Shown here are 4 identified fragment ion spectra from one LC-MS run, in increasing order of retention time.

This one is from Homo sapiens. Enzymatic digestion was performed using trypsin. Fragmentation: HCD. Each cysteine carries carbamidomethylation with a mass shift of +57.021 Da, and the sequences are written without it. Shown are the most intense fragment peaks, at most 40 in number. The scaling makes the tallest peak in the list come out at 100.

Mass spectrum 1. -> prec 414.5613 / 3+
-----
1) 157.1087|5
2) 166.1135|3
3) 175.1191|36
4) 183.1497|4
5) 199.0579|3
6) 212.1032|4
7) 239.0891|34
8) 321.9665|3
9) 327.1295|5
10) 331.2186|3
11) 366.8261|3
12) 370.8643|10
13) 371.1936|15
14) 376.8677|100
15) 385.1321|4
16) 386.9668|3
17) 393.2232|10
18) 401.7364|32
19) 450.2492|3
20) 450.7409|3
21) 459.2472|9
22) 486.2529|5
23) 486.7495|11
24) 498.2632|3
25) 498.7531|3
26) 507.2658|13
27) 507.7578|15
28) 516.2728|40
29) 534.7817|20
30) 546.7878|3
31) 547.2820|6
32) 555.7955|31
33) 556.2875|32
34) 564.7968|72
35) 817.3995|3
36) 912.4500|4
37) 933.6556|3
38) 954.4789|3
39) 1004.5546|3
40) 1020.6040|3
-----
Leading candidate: LPNDSRVERR
Reliability: 99%
From protein: FAS-associated factor 2 (FAF2, Q96CS3)
What each peak is:
y9 3+: 376.8677
y9 2+: 564.7968
y8 2+: 516.2728
y1: 175.1191
y6 2+: 401.7364
y9-NH3 2+: 556.2875
y9-H2O 2+: 555.7955
y8-NH3 2+: 507.7578
y8-H2O 2+: 507.2658
y6-NH3 2+: 393.2232
y7 2+: 459.2472
internal PND: 327.1295
y1-H2O: 157.1087
internal PN: 212.1032
a2: 183.1497
y2: 331.2186
y7-H2O 2+: 450.2492
y7-NH3 2+: 450.7409
y2 2+: 166.1135

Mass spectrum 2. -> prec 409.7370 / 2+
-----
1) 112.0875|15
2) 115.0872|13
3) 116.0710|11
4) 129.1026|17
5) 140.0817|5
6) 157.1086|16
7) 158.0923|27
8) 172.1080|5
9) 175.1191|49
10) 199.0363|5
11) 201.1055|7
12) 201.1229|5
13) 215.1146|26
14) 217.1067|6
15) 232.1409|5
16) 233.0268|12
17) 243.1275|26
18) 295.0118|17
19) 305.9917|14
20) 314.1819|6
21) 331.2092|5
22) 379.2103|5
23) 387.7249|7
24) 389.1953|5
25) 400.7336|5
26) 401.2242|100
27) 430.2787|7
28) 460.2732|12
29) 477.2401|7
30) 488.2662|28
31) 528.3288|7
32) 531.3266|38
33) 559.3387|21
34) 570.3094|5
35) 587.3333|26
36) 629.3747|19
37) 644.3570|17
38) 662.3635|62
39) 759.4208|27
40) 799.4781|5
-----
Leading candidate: RMTVVGR
Reliability: 99%
From protein: FAS-associated factor 2 (FAF2, Q96CS3)
What each peak is:
prec-NH3 2+: 401.2242
y6: 662.3635
y1: 175.1191
y5: 531.3266
b4: 488.2662
y1-NH3: 158.0923
y2-NH3: 215.1146
b5: 587.3333
a5: 559.3387
b6: 644.3570
y1-H2O: 157.1086
Imm-R-NH3: 112.0875
a4: 460.2732
y4: 430.2787
y3-NH3: 314.1819
b3: 389.1953
y2: 232.1409
b5-NH3: 570.3094
prec-H2O 2+: 400.7336
internal TV: 201.1229
y3: 331.2092

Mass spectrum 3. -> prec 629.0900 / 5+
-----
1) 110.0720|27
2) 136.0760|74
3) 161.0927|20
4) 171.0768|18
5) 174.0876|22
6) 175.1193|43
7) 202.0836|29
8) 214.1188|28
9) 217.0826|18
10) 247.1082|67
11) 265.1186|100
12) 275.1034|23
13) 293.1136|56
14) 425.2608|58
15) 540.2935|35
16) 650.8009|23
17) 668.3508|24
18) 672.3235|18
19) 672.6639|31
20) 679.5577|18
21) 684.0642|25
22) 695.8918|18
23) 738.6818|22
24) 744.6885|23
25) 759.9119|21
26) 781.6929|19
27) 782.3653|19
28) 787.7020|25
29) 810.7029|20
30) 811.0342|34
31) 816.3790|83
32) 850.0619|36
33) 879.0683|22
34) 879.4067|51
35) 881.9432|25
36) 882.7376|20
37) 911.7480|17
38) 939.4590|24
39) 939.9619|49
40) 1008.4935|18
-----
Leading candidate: EYVNSTSEESHDEDEIRPVQQQDLHR at M+1
Reliability: 90%
From protein: Outer mitochondrial transmembrane helix translocase (ATAD1, Q8NBU5)
What each peak is:
a2: 265.1186
y20 3+: 816.3790
Imm-Y: 136.0760
y3: 425.2608
b2: 293.1136
y22 3+ 13C: 879.4067
y15 2+ 13C: 939.9619
y1: 175.1193
y21 3+: 850.0619
y4: 540.2935
y16 3+ 13C: 672.6639
internal NS: 202.0836
internal VN: 214.1188
Imm-H: 110.0720
y14 2+: 881.9432
y15 2+: 939.4590
y5: 668.3508
b2-H2O: 275.1034
y22 3+: 879.0683
internal NS-CO: 174.0876
y12 2+: 759.9119
internal SE: 217.0826
y16 3+: 672.3235

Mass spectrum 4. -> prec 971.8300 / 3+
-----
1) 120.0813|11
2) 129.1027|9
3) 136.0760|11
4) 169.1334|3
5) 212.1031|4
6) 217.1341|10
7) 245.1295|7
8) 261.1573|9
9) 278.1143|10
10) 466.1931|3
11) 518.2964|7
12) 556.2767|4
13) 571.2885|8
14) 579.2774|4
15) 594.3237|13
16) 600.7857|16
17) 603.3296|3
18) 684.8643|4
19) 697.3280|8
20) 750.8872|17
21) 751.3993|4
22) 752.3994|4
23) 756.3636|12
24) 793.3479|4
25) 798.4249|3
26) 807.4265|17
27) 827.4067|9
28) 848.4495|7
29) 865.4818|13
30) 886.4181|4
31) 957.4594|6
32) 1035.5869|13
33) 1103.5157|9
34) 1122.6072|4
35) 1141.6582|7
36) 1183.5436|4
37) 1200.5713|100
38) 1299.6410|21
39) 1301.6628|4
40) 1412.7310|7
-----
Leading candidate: NPTDKPVIGISTYNIVPFEAGQYFNK at M+1
Reliability: 85%
Competing matches: something unlisted (15%)
From protein: Cytochrome c oxidase assembly protein COX11, mitochondrial (COX11, Q9Y6N1)
What each peak is:
y10: 1200.5713
y11: 1299.6410
b15 2+: 807.4265
b14 2+: 750.8872
y10 2+: 600.7857
b10: 1035.5869
b8: 865.4818
y6: 756.3636
Imm-Y: 136.0760
Imm-F: 120.0813
internal PF-CO: 217.1341
internal YN: 278.1143
y9: 1103.5157
y7: 827.4067
y1-H2O: 129.1027
y2: 261.1573
y4: 571.2885
internal PF: 245.1295
b10 2+: 518.2964
y12: 1412.7310
b8-NH3: 848.4495
b7: 752.3994
b11: 1122.6072
b2: 212.1031
y10-NH3: 1183.5436
b5: 556.2767
b13-H2O 2+: 684.8643
b12-H2O 2+: 603.3296
b15-H2O 2+: 798.4249
internal STYN: 466.1931